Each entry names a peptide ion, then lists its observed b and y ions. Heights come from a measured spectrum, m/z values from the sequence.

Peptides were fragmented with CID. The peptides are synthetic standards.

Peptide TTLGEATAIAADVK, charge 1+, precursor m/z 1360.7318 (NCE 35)
432.245 <0.05> [y4];
502.251 <0.01> [b5];
503.282 <0.56> [y5];
573.288 <0.18> [b6];
616.366 <0.77> [y6];
674.336 <0.12> [b7];
687.404 <0.41> [y7];
745.373 <0.47> [b8];
788.451 <0.37> [y8];
858.457 <0.74> [b9];
859.488 <0.89> [y9];
929.494 <0.47> [b10];
988.531 <0.09> [y10];
1000.531 <0.36> [b11];
1045.552 <0.57> [y11];
1115.558 <1.00> [b12];
1158.636 <0.50> [y12];
1214.626 <0.34> [b13];
1259.684 <0.07> [y13]

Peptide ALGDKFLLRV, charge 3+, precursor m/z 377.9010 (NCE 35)
118.086 <0.01> [y1];
137.597 <0.01> [y2 2+];
185.128 <0.14> [b2];
194.139 <0.01> [y3 2+];
242.150 <0.01> [b3];
243.140 <0.01> [b5 2+];
250.681 <0.01> [y4 2+];
274.187 <0.01> [y2];
316.674 <0.01> [b6 2+];
324.216 <0.01> [y5 2+];
357.177 <0.01> [b4];
373.216 <0.01> [b7 2+];
387.271 <0.04> [y3];
388.263 <0.01> [y6 2+];
429.758 <0.01> [b8 2+];
445.777 <0.01> [y7 2+];
474.287 <1.00> [y8 2+];
485.272 <0.01> [b5];
500.355 <0.02> [y4];
507.808 <0.02> [b9 2+];
530.829 <0.06> [y9 2+];
632.340 <0.01> [b6];
647.424 <0.01> [y5];
745.424 <0.01> [b7];
775.519 <0.01> [y6]

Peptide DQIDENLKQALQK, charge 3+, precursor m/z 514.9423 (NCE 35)
147.113 <0.01> [y1];
194.631 <0.01> [y3 2+];
230.150 <0.01> [y4 2+];
244.093 <0.24> [b2];
275.171 <0.01> [y2];
294.179 <0.04> [y5 2+];
357.177 <0.04> [b3];
358.227 <0.02> [y6 2+];
388.255 <0.01> [y3];
414.769 <0.01> [y7 2+];
459.293 <0.01> [y4];
471.790 <0.04> [y8 2+];
472.204 <0.04> [b4];
536.311 <0.10> [y9 2+];
542.767 <0.01> [b9 2+];
578.286 <0.01> [b10 2+];
587.351 <0.02> [y5];
593.825 <0.54> [y10 2+];
601.246 <0.01> [b5];
634.828 <0.01> [b11 2+];
650.367 <1.00> [y11 2+];
698.857 <0.01> [b12 2+];
714.396 <0.01> [y12 2+];
715.289 <0.01> [b6];
715.446 <0.01> [y6];
828.373 <0.01> [b7];
828.530 <0.01> [y7];
942.573 <0.01> [y8];
956.468 <0.01> [b8];
1155.564 <0.01> [b10];
1268.648 <0.01> [b11]

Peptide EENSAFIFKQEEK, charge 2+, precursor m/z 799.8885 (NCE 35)
259.092 <0.01> [b2];
276.155 <0.05> [y2];
373.135 <0.01> [b3];
405.198 <0.02> [y3];
460.167 <0.01> [b4];
461.256 <0.01> [y7 2+];
531.205 <0.02> [b5];
533.257 <0.08> [y4];
570.308 <0.02> [y9 2+];
613.824 <0.03> [y10 2+];
661.352 <0.17> [y5];
662.314 <0.09> [b11 2+];
670.846 <0.19> [y11 2+];
678.273 <0.03> [b6];
726.836 <0.03> [b12 2+];
735.367 <0.08> [y12 2+];
791.357 <1.00> [b7];
808.420 <0.21> [y6];
921.504 <0.25> [y7];
938.425 <0.02> [b8];
1066.520 <0.01> [b9];
1068.572 <0.30> [y8];
1139.609 <0.09> [y9];
1194.579 <0.03> [b10];
1226.642 <0.04> [y10];
1323.622 <0.09> [b11];
1340.684 <0.02> [y11];
1452.664 <0.05> [b12];
1469.727 <0.01> [y12]

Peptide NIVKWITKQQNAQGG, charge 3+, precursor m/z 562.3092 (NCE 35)
228.134 <0.07> [b2];
228.152 <0.07> [b4 2+];
261.119 <0.02> [y3];
321.192 <0.01> [b5 2+];
327.203 <0.02> [b3];
332.156 <0.01> [y4];
377.734 <0.01> [b6 2+];
428.258 <0.01> [b7 2+];
446.199 <0.04> [y5];
455.298 <0.02> [b4];
466.233 <0.02> [y9 2+];
492.305 <0.02> [b8 2+];
522.775 <0.01> [y10 2+];
556.335 <0.01> [b9 2+];
574.258 <0.01> [y6];
615.815 <0.01> [y11 2+];
620.364 <0.05> [b10 2+];
641.377 <0.01> [b5];
677.385 <0.09> [b11 2+];
679.862 <0.03> [y12 2+];
702.317 <0.01> [y7];
712.904 <0.14> [b12 2+];
729.397 <0.31> [y13 2+];
754.461 <0.03> [b6];
776.933 <1.00> [b13 2+];
785.939 <0.01> [y14 2+];
805.444 <0.03> [b14 2+];
830.411 <0.01> [y8];
855.509 <0.01> [b7];
931.459 <0.01> [y9];
983.604 <0.01> [b8];
1044.543 <0.01> [y10];
1111.662 <0.01> [b9];
1230.623 <0.01> [y11];
1424.801 <0.01> [b12]

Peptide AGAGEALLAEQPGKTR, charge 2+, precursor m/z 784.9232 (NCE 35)
257.124 <0.01> [b4];
276.167 <0.04> [y2];
386.167 <0.04> [b5];
404.262 <0.03> [y3];
457.204 <0.04> [b6];
461.283 <0.04> [y4];
500.283 <0.03> [y9 2+];
556.825 <0.03> [y10 2+];
558.336 <0.84> [y5];
570.288 <0.17> [b7];
592.343 <0.12> [y11 2+];
647.344 <0.03> [b14 2+];
656.865 <0.08> [y12 2+];
683.372 <0.20> [b8];
685.375 <0.11> [y13 2+];
686.394 <0.38> [y6];
720.894 <0.15> [y14 2+];
749.405 <0.07> [y15 2+];
754.409 <0.18> [b9];
815.437 <0.45> [y7];
883.452 <0.17> [b10];
886.474 <1.00> [y8];
999.558 <0.67> [y9];
1011.511 <0.24> [b11];
1108.563 <0.02> [b12];
1112.642 <0.28> [y10];
1165.585 <0.02> [b13];
1183.679 <0.18> [y11];
1293.680 <0.04> [b14];
1312.722 <0.02> [y12];
1369.743 <0.02> [y13];
1394.727 <0.07> [b15];
1440.781 <0.01> [y14]

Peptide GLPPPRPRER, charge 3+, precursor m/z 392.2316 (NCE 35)
171.113 <0.10> [b2];
175.119 <0.02> [y1];
268.166 <0.01> [b3];
279.161 <0.01> [y4 2+];
304.162 <0.01> [y2];
309.690 <0.01> [b6 2+];
357.212 <0.01> [y5 2+];
365.218 <0.01> [b4];
405.738 <0.02> [y6 2+];
436.267 <0.01> [b8 2+];
454.265 <0.17> [y7 2+];
462.271 <0.01> [b5];
500.788 <0.01> [b9 2+];
502.791 <1.00> [y8 2+];
557.315 <0.01> [y4];
618.372 <0.01> [b6]

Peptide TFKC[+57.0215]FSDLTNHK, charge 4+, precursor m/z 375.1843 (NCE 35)
133.410 <0.01> [y3 3+];
142.589 <0.01> [y2 2+];
147.113 <0.03> [y1];
167.092 <0.01> [y4 3+];
189.113 <0.01> [b3 2+];
204.787 <0.01> [y5 3+];
243.129 <0.01> [y6 3+];
249.123 <0.08> [b2];
250.135 <0.04> [y4 2+];
269.128 <0.02> [b4 2+];
272.140 <0.01> [y7 3+];
284.172 <0.03> [y2];
306.677 <0.25> [y5 2+];
321.163 <0.02> [y8 3+];
342.662 <0.03> [b5 2+];
364.190 <0.11> [y6 2+];
377.218 <0.01> [b3];
386.178 <0.01> [b6 2+];
398.215 <0.05> [y3];
407.706 <0.19> [y7 2+];
417.205 <0.74> [y10 3+];
443.692 <0.21> [b7 2+];
451.208 <0.04> [b11 3+];
466.227 <1.00> [y11 3+];
481.241 <0.09> [y8 2+];
499.262 <0.08> [y4];
500.234 <0.07> [b8 2+];
537.249 <0.02> [b4];
561.256 <0.09> [y9 2+];
612.346 <0.01> [y5];
625.303 <0.01> [y10 2+];
684.317 <0.01> [b5];
727.373 <0.01> [y6];
771.349 <0.01> [b6];
814.405 <0.01> [y7];
886.376 <0.01> [b7]

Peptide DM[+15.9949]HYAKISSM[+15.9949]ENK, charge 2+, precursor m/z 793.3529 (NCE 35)
261.156 <0.06> [y2];
400.129 <0.08> [b3];
525.240 <0.04> [b9 2+];
563.192 <0.12> [b4];
598.757 <0.03> [b10 2+];
624.266 <0.19> [y5];
634.229 <0.22> [b5];
662.322 <0.34> [y11 2+];
663.279 <0.07> [b11 2+];
711.298 <0.43> [y6];
735.839 <1.00> [y12 2+];
824.382 <0.19> [y7];
875.408 <0.14> [b7];
952.477 <0.15> [y8];
962.440 <0.09> [b8];
1023.514 <0.36> [y9];
1049.472 <0.02> [b9];
1186.577 <0.17> [y10];
1196.507 <0.01> [b10];
1323.636 <0.01> [y11];
1325.550 <0.10> [b11]

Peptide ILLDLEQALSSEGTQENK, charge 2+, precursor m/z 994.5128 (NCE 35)
340.259 <0.02> [b3];
390.198 <0.07> [y3];
455.286 <0.10> [b4];
490.220 <0.02> [y9 2+];
518.257 <0.10> [y4];
568.370 <0.08> [b5];
582.281 <0.02> [y11 2+];
619.305 <0.12> [y5];
646.310 <0.03> [y12 2+];
676.326 <0.49> [y6];
697.413 <0.12> [b6];
767.373 <0.08> [y14 2+];
805.369 <0.29> [y7];
824.887 <0.10> [y15 2+];
825.472 <0.21> [b7];
881.429 <0.26> [y16 2+];
892.401 <0.53> [y8];
896.509 <0.51> [b8];
937.971 <0.12> [y17 2+];
979.433 <1.00> [y9];
1009.593 <0.29> [b9];
1092.517 <0.63> [y10];
1096.625 <0.15> [b10];
1163.554 <0.32> [y11];
1183.657 <0.06> [b11];
1291.612 <0.29> [y12];
1312.699 <0.13> [b12];
1369.721 <0.09> [b13];
1420.655 <0.15> [y13];
1470.769 <0.09> [b14];
1533.739 <0.09> [y14];
1598.827 <0.13> [b15];
1648.766 <0.05> [y15];
1727.870 <0.11> [b16];
1761.850 <0.01> [y16];
1841.913 <0.06> [b17];
1874.934 <0.01> [y17]